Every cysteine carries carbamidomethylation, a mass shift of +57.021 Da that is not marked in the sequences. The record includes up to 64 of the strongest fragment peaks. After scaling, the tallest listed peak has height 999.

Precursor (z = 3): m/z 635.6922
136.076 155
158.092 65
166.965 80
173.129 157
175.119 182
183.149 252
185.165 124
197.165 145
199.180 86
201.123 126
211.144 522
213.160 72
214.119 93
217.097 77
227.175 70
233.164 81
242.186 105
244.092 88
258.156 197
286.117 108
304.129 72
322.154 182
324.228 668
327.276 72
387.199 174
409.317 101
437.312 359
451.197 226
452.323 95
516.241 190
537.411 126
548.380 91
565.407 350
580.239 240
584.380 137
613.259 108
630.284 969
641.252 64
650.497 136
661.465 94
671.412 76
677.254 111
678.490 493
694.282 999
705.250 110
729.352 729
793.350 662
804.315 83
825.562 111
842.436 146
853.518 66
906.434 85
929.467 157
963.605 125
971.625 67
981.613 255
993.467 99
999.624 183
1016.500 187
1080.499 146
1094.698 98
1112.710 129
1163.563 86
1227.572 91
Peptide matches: {"KIPLIIFSSLVNEEM(ox)R": "near certain"}
Elemental formula: C86H145N21O25S | Intensity explained: 89% | Organism: Roseburia intestinalis | Observed mass: 1904.055 Da
Marked peaks:
175.119 → y_1
322.154 → y_2
451.197 → y_3
580.239 → y_4
694.282 → y_5
793.350 → y_6
906.434 → y_7
993.467 → y_8
1080.499 → y_9
1227.572 → y_10
242.186 → b_2
452.323 → b_4
565.407 → b_5
678.490 → b_6
825.562 → b_7
999.624 → b_9
1112.710 → b_10
158.092 → y_1-NH3
258.156 → y_2-CH4SO
387.199 → y_3-CH4SO
217.097 → y_3-H2O++
516.241 → y_4-CH4SO
630.284 → y_5-CH4SO
677.254 → y_5-NH3
729.352 → y_6-CH4SO
842.436 → y_7-CH4SO
929.467 → y_8-CH4SO
1016.500 → y_9-CH4SO
1163.563 → y_10-CH4SO
548.380 → b_5-NH3
661.465 → b_6-NH3
981.613 → b_9-H2O
1094.698 → b_10-H2O
537.411 → a_5
650.497 → a_6
971.625 → a_9
173.129 → int SL-CO
183.149 → int IP-CO
185.165 → int LV-CO
199.180 → int LI-CO
201.123 → int SL
211.144 → int IP
213.160 → int LV
214.119 → int VN
227.175 → int LI
244.092 → int NE
324.228 → int IPL
437.312 → int IPLI
584.380 → int PLIIF
671.412 → int PLIIFS

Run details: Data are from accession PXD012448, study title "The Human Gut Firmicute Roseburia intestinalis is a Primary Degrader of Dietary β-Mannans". The sample analysed here came from Roseburia intestinalis L1-82. Sample details: strain: L1-82; genome: PRJNA30005; medium: YCFA with 0.5% acetylated galactoglucomannan; time: mid-exponential phase. The peptides come from proteins digested with trypsin. Instrument: Q Exactive; fragmentation: HCD.